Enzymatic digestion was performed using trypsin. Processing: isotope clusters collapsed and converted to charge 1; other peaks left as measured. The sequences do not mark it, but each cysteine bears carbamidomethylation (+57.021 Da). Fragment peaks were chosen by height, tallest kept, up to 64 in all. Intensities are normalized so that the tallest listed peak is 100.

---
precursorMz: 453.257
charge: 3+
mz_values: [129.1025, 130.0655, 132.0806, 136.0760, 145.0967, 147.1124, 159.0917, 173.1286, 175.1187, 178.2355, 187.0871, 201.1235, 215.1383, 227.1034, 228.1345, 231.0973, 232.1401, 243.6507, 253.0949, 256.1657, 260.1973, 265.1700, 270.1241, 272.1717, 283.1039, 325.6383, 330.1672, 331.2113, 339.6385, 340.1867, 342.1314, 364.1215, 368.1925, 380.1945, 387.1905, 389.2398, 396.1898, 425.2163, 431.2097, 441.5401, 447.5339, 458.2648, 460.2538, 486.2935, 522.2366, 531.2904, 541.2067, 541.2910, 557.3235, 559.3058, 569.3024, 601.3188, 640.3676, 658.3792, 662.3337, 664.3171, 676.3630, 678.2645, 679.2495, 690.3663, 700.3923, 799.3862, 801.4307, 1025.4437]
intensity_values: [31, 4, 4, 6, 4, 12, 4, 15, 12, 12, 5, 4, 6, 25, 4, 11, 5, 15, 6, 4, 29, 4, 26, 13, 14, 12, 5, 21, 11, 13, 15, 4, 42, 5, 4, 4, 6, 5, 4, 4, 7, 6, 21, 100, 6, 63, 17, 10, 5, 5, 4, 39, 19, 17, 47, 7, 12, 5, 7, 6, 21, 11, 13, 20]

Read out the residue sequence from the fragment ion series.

The precursor at m/z 453.257 with charge 3+ has a neutral mass of 1356.749 Da.

y ions read from the C-terminal end; the starting point is water plus a proton (19.018):
y1 147.1124: +128.0946 = K
y2 260.1973: +113.0849 = L/I
y3 389.2398: +129.0425 = E
y4 486.2935: +97.0537 = P
y5 601.3188: +115.0253 = D
y6 700.3923: +99.0735 = V
y7 801.4307: +101.0384 = T
End of the y ladder to MH+: 556.33 = an unread stretch

We read the b series from the N-terminus, starting from a proton (1.007):
b ion 458.2648: +457.2575 = an unread stretch
b ion 557.3235: +99.0587 = V
b ion 658.3792: +101.0557 = T

These steps get as far as (457.2575 Da)VTVDPELK, leaving the gaps open. Read L as L or I.

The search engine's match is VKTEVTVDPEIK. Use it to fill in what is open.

VKTE accounts for the 457.2575 gap (calc. 457.254).
The peptide's calculated mass is 1356.750 Da.

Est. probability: 99%
Assigned peaks:
y1 147.1124
y2 260.1973
y3 389.2398
y4 486.2935
y4^2 243.6507
y5 601.3188
y6 700.3923
y7 801.4307
b4 458.2648
b5 557.3235
b6 658.3792
y1-H2O 129.1025
b6-H2O 640.3676
internal TEV 330.1672
internal PEI 340.1867
internal DPE 342.1314